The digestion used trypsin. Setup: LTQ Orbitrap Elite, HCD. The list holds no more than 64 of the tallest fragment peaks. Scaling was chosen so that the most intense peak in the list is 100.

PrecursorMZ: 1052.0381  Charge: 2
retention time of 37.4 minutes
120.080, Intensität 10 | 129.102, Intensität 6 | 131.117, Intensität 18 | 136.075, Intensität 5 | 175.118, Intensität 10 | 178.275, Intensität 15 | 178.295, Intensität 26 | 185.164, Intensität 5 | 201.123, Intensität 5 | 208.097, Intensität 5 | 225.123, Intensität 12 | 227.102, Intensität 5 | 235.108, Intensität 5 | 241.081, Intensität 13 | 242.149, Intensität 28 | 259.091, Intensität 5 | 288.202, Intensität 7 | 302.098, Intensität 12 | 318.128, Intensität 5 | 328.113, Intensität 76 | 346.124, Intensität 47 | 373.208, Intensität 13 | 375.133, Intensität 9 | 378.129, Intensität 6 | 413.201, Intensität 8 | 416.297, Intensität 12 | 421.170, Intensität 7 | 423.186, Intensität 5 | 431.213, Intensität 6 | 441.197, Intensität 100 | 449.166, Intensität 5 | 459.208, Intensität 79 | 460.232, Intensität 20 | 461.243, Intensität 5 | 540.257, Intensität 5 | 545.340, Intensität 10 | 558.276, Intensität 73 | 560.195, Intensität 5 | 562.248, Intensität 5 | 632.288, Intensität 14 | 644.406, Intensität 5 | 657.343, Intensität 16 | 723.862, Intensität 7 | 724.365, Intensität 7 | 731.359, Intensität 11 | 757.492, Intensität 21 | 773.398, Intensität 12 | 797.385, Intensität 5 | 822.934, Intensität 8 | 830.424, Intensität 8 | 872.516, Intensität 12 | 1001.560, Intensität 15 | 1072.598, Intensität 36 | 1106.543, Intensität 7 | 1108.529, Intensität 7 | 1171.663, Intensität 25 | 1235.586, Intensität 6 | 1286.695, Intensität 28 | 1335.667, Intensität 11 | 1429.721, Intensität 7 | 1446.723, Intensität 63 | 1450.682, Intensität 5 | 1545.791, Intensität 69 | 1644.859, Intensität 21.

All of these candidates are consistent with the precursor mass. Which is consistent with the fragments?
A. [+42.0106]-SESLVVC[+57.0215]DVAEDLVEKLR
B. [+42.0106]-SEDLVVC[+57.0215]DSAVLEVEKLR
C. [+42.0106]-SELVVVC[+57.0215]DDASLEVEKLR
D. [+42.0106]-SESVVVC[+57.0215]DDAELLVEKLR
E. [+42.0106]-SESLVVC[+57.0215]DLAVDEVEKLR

A, peptide [+42.0106]-SESLVVC[+57.0215]DVAEDLVEKLR. b and y ions matched in the spectrum: 22 for A, 6 for B, 6 for C, 8 for D and 18 for E.

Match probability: 99%
Marked peaks:
  175.118 y(1)
  201.123 internal SL
  241.081 b(2)-H2O
  259.091 b(2)
  288.202 y(2)
  318.128 a(3)
  328.113 b(3)-H2O
  346.124 b(3)
  375.133 internal VC[+57.0215]D
  416.297 y(3)
  431.213 a(4)
  441.197 b(4)-H2O
  459.208 b(4)
  545.340 y(4)
  558.276 b(5)
  644.406 y(5)
  657.343 b(6)
  723.862 y(12)++
  724.365 y(12)++ isotope
  757.492 y(6)
  773.398 y(13)++
  822.934 y(14)++
  872.516 y(7)
  1001.560 y(8)
  1072.598 y(9)
  1171.663 y(10)
  1286.695 y(11)
  1446.723 y(12)
  1545.791 y(13)
  1644.859 y(14)